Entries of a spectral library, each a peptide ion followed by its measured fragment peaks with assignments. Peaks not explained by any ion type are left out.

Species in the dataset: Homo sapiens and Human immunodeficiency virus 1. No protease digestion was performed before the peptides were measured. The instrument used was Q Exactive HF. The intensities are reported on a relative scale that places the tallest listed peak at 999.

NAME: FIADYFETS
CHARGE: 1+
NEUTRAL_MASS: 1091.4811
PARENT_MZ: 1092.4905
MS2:
[233.1651, 265] = a2
[261.1597, 360] = b2
[300.1555, 140] = internal-IAD
[332.1971, 141] = b3
[350.1346, 398] = internal-ADY
[378.1662, 196] = internal-FET
[426.1660, 417] = internal-DYF
[429.2130, 139] = b4-H2O
[440.1818, 332] = internal-YFE
[447.2239, 858] = b4
[465.1982, 210] = y4-H2O
[483.2086, 126] = y4
[497.2029, 863] = internal-ADYF
[541.2289, 175] = internal-YFET
[555.2083, 310] = internal-DYFE
[582.2922, 733] = a5
[592.2769, 151] = b5-H2O
[610.2870, 999] = b5
[628.2614, 176] = y5-H2O
[646.2722, 159] = y5
[729.3607, 367] = a6
[743.2882, 126] = y6-H2O
[757.3558, 820] = b6
[814.3253, 138] = y7-H2O
[858.4023, 251] = a7
[868.3877, 168] = b7-H2O
[886.3977, 738] = b7
[969.4355, 372] = b8-H2O
[987.4451, 433] = b8
[1074.4780, 370] = p-H2O
Reliability: 0.99

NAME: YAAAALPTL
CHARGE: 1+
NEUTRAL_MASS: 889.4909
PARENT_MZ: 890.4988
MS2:
[285.1557, 102] = internal-AAAA
[306.1447, 38] = b3
[312.1918, 55] = y3-H2O
[327.2025, 68] = internal-AAAL
[330.2021, 438] = y3
[353.2183, 47] = internal-AALP
[377.1819, 83] = b4
[420.2241, 98] = a5
[443.2862, 190] = y4
[448.2187, 479] = b5
[533.3081, 460] = a6
[543.2926, 41] = b6-H2O
[561.3028, 999] = b6
[759.4025, 40] = b8
Reliability: 0.99

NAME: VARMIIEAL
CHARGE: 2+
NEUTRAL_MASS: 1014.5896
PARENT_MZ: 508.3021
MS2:
[72.0810, 272] = V immonium
[84.0444, 63] = E-H2O immonium
[86.0964, 999] = L/I immonium
[102.0552, 114] = E immonium
[104.0530, 29] = M immonium
[132.1022, 610] = y1
[143.1182, 38] = a2
[171.1128, 28] = b2
[173.0924, 27] = internal-EA-CO
[185.1286, 74] = y2-H2O
[201.0872, 42] = internal-EA
[203.1392, 371] = y2
[215.1390, 38] = internal-IE-CO
[217.1374, 25] = internal-MI-CO
[243.1341, 75] = internal-IE
[245.1325, 19] = internal-MI
[314.1712, 51] = y3-H2O
[327.2144, 32] = b3
[332.1816, 17] = y3
[458.2546, 29] = b4
[543.3443, 118] = a5
[571.3387, 236] = b5
[656.4275, 124] = a6
[684.4229, 246] = b6
[785.4705, 93] = a7
[813.4652, 440] = b7
[856.5067, 50] = a8
[884.5023, 145] = b8
Reliability: 0.99

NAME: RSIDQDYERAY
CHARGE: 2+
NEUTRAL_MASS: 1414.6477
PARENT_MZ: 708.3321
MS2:
[409.2189, 12] = y3
[472.2513, 74] = b4
[701.3243, 61] = y5
[715.3359, 61] = b6
[944.4095, 68] = y7
[1007.4417, 17] = b8
[1163.5437, 27] = b9
[1259.5537, 11] = y10
[1415.6514, 999] = p
Reliability: 0.99